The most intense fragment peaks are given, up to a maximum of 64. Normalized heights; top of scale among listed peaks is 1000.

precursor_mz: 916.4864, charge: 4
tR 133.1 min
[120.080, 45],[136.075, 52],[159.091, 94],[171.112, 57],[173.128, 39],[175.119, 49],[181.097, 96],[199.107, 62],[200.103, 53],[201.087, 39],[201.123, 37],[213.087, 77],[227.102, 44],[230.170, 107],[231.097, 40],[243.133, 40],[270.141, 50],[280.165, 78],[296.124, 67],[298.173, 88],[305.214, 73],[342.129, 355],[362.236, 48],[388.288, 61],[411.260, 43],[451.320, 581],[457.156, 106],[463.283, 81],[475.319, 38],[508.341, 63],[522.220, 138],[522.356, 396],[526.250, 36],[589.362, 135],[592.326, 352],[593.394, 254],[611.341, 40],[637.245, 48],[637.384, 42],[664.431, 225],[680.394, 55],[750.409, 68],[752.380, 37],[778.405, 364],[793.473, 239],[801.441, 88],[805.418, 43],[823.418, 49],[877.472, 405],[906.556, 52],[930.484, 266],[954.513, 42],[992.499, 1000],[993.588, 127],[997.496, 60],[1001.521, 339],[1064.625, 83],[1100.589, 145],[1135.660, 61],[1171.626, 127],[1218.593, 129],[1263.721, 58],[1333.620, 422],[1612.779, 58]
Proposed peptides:
* [+304.2071]-GTEWVDPEDPTVIAETELLGAAASIEAAAK[+304.2071] (0.99)
PTMs: a TMTpro tag on the N-terminus and a TMTpro tag on K30
Formula: C150[13C]14H262N34[15N]4O55
Matched intensity: 75%
Bonds covered: 18 of 29
Protein's organism: Mus musculus
Precursor neutral mass: 3661.916 Da
Residues whose order the peaks leave open: P7-E8, P10-L19, G20-A21
Assigned peaks:
imm W	159.091
internal LG	171.112
internal TV-CO	173.128
internal PT-H2O	181.097
internal PT	199.107
internal GAA	200.103
internal AE	201.087
internal TV	201.123
internal DP	213.087
internal PE	227.102
internal TE	231.097
internal EL	243.133
internal PTV-H2O	280.165
internal PTV	298.173
intact tag	305.214
internal DPE	342.129
b1	362.236
internal PTVI	411.260
y1	451.320
internal DPED	457.156
b2	463.283
y2	522.356
b3	592.326
y3	593.394
internal PTVIAE	611.341
y4	664.431
y12-NH3++	680.394
a4	750.409
b4	778.405
y5	793.473
b5	877.472
y6	906.556
b6	992.499
y7	993.588
y8	1064.625
y9	1135.660
b8	1218.593
y11	1263.721
b9	1333.620
b12-H2O	1612.779

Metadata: The analysed material came from Mus musculus. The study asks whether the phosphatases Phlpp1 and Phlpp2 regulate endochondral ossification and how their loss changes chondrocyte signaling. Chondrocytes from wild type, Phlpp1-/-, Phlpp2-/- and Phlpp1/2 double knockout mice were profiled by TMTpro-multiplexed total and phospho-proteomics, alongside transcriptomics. Experimental condition: material: chondrocytes; extract: total protein (unenriched); fraction: 06. The proteins underwent trypsin digestion. Tandem mass spectra were obtained on Orbitrap Fusion Lumos.